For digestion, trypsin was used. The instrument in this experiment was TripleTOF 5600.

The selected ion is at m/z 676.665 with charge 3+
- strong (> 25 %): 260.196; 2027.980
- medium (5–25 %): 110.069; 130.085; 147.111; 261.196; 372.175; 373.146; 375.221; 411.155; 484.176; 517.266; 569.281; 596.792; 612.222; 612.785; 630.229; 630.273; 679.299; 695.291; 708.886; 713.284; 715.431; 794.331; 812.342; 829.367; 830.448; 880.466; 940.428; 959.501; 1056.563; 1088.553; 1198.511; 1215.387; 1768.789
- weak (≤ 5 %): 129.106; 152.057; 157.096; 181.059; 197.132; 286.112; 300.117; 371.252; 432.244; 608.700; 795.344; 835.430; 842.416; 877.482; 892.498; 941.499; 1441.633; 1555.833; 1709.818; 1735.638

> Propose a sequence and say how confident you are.
DETHETVKEEDQIVDIK (99%)

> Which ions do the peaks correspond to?
precursor: 2027.98
y2: 260.20
b15: 1768.79
b7-H2O: 794.33
b7: 812.34
b5: 612.22
y7: 830.45
y3: 375.22
b6: 713.28
y1: 147.11
b10: 1198.51
y8: 959.50
imm(H): 110.07
y1-NH3: 130.09
y12++: 708.89
y6: 715.43
b8: 940.43
y9: 1088.55
b12: 1441.63
y8-H2O: 941.50

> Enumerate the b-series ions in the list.
b5, b6, b7, b8, b10, b12 and b15.